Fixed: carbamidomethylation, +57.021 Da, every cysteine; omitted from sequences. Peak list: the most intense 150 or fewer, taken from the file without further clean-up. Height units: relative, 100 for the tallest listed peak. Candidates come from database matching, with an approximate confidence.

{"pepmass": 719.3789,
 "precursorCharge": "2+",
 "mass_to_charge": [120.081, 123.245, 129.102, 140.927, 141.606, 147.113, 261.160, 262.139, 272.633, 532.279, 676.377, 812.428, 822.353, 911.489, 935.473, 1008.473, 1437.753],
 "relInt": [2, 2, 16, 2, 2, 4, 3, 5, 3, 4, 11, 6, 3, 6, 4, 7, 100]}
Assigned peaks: 120.081 -> F immonium, 129.102 -> y1-H2O, 147.113 -> y1, 261.160 -> b2, 262.139 -> y2, 532.279 -> b9(2+), 812.428 -> y7, 911.489 -> y8, 935.473 -> b8, 1437.753 -> prec
Peptide call: FLEHVTHAQIDK
ID confidence: high
Also possible: none
Modifications: none; Formula: C65H100N18O19; Precursor mass error: +1.4 ppm; Bonds covered: 7 of 11

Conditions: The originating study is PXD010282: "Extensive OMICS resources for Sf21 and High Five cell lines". The study covers Spodoptera frugiperda and Trichoplusia ni. Recorded for this sample: strain: High Five; material: cells; extract: tryptic peptides, high pH reversed-phase prefractionated; method: MaxQuant Andromeda peak list, HCD FTMS. Proteolytic enzyme: trypsin. Fragment peaks have been charge-reduced to 1+ wherever their charge could be determined.